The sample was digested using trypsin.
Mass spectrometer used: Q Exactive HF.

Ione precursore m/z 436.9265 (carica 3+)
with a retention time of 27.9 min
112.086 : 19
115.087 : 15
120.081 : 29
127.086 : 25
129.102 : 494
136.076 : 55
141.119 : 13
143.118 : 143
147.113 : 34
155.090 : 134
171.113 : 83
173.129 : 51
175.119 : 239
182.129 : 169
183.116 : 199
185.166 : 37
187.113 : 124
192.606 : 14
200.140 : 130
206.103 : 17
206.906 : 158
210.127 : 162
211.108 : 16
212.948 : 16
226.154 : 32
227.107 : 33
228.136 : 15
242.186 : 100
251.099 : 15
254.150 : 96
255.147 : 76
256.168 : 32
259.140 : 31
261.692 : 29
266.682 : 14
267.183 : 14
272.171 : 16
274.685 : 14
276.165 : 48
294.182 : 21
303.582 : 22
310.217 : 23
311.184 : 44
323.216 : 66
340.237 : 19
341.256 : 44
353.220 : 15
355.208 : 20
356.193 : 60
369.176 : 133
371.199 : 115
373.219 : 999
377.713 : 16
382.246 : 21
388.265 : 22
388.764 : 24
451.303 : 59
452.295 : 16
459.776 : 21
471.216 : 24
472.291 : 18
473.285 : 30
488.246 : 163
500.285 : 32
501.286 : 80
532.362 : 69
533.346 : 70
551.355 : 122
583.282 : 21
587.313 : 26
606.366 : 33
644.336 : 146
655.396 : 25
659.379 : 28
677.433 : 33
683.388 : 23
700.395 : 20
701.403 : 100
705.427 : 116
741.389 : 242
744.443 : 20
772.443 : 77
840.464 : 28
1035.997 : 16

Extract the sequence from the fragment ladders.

Precursor m/z 436.9265 at 3+ works out to 1307.758 Da neutral mass.

Stepping through the y ions from the C-terminus, beginning from water plus a proton (19.018):
y1 175.119: +156.101 = R
y2 276.165: +101.046 = T
y3 373.219: +97.054 = P
y4 488.246: +115.027 = D
y5 587.313: +99.067 = V
y6 644.336: +57.023 = G
y7 741.389: +97.053 = P
y8 840.464: +99.075 = V
Gap between the last y ion and the whole peptide (MH+): 468.30 = a gap that this step does not resolve

What the steps support is <gap 468.30>VPGVDPTR; they leave the rest open.

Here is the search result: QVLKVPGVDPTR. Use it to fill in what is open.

Gap 468.30 -> QVLK (468.306)
Its calculated mass is 1307.756 Da, and the precursor gives 1307.758.

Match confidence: 99%
Assigned peaks: immonium R-NH3 (112.086); y1 (175.119); y3 2+ (187.113); a2 (200.140); b2-NH3 (211.108); b4-H2O 2+ (226.154); b2 (228.136); LK internal (242.186); VPG internal (254.150); y2-NH3 (259.140); y2 (276.165); VLK internal (341.256); b7-NH3 2+ (353.220); y3-H2O (355.208); y3-NH3 (356.193); PGVD internal (369.176); y7 2+ (371.199); y3 (373.219); KVPG internal (382.246); b4-H2O (451.303); b9-H2O 2+ (459.776); y4-NH3 (471.216); y4 (488.246); b5-NH3 (551.355); y5 (587.313); y6 (644.336); b7-NH3 (705.427); y7 (741.389); y8 (840.464)